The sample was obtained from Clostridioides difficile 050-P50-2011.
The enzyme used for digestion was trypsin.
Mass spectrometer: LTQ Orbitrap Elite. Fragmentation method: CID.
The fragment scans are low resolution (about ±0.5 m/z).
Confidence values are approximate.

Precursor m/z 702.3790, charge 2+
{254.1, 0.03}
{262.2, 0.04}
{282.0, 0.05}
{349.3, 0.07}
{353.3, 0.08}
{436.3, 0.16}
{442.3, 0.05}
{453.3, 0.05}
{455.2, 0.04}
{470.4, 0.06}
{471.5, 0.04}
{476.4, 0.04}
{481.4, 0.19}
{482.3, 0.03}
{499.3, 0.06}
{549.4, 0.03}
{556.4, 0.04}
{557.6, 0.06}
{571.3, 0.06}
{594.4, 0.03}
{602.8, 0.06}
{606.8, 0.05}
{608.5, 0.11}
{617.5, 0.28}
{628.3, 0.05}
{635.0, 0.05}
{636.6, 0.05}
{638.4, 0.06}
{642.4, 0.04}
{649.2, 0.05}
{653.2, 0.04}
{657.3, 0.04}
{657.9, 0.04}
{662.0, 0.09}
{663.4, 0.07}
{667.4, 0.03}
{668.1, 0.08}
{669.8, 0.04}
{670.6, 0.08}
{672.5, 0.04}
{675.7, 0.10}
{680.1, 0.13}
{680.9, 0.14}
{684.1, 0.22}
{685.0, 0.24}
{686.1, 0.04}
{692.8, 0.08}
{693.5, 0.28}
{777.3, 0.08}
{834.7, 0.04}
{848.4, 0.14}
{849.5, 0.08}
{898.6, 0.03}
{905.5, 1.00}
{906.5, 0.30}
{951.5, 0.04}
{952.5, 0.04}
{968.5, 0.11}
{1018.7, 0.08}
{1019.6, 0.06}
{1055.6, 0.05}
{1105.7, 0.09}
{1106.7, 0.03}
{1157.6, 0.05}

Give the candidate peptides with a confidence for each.
VAQSIGANNISTTK (confidence 99%)

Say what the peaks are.
y3 +TTK	349.3
y4 +S	436.3
y5 +I	549.4
y6 +N	663.4
y7 +N	777.3
y8 +A	848.4
y9 +G	905.5
y9++	453.3
y10 +I	1018.7
y11 +S	1105.7
y12++ +Q	617.5
b5	499.3
b6 +G	556.4
b10	968.5
b11 +S	1055.6
y12-H2O++	608.5
b5-H2O	481.4
b10-NH3	951.5
p-H2O++	693.5
y8 isotope	849.5
y9 isotope	906.5
y10 isotope	1019.6
y11 isotope	1106.7

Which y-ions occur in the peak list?
y3, y4, y5, y6, y7, y8, y9, y10, y11 and y12.

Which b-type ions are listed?
b5, b6, b10 and b11.